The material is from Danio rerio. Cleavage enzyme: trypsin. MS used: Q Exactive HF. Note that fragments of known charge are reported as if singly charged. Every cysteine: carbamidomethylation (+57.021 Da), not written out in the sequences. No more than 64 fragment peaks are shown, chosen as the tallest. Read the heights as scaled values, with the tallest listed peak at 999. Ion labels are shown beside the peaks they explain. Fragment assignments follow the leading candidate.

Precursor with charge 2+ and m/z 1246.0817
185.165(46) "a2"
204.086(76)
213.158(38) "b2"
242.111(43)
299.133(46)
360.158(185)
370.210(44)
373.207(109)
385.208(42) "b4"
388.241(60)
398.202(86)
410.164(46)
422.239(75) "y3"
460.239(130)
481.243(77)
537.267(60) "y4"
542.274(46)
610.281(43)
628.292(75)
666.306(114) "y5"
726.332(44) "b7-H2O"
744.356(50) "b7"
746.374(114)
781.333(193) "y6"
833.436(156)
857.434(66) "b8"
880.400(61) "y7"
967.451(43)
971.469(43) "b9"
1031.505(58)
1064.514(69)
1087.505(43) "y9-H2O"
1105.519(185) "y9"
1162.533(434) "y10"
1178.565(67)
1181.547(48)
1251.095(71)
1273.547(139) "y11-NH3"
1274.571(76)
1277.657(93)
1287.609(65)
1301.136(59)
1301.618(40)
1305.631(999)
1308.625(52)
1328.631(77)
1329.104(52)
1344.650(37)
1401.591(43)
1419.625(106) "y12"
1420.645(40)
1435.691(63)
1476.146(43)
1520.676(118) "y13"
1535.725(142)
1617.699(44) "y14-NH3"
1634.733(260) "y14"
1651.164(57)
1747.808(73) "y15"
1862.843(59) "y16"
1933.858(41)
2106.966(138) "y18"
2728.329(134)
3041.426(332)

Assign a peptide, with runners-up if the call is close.
IVGDPFDLNTEQGPQVDEDQFK, confident

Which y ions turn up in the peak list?
y3, y4, y5, y6, y7, y9, y10, y12, y13, y14, y15, y16 and y18.